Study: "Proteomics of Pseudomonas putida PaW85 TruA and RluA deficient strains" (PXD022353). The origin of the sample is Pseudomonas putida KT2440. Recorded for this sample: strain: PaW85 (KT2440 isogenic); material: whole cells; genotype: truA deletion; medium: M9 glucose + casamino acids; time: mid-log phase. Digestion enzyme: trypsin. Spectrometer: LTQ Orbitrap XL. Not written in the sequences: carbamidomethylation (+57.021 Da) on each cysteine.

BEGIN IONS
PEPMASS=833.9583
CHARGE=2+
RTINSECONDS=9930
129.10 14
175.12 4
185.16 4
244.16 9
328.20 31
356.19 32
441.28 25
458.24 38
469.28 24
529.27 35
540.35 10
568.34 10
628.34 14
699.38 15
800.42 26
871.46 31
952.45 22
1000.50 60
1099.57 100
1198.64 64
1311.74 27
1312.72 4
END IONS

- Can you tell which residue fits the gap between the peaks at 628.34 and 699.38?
  Observed 71.04, residue mass 71.04, matched to alanine (A).

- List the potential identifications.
  GGAGLLVVEATAVAPEGR
Confidence: 99%
Runners-up: none close

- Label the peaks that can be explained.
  {"1099.57": "y11", "1198.64": "y12", "1000.50": "y10", "458.24": "y4", "529.27": "y5", "356.19": "b5", "871.46": "y9", "328.20": "a5", "1311.74": "y13", "800.42": "y8", "441.28": "a6", "469.28": "b6", "699.38": "y7", "628.34": "y6", "568.34": "b7", "540.35": "a7", "175.12": "y1"}

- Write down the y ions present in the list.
  y1, y4, y5, y6, y7, y8, y9, y10, y11, y12 and y13.

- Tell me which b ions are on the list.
  b5, b6 and b7.

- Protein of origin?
  XenA (xenA, Q88NF7), residues 48 to 65.

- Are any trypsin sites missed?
  Count: 0.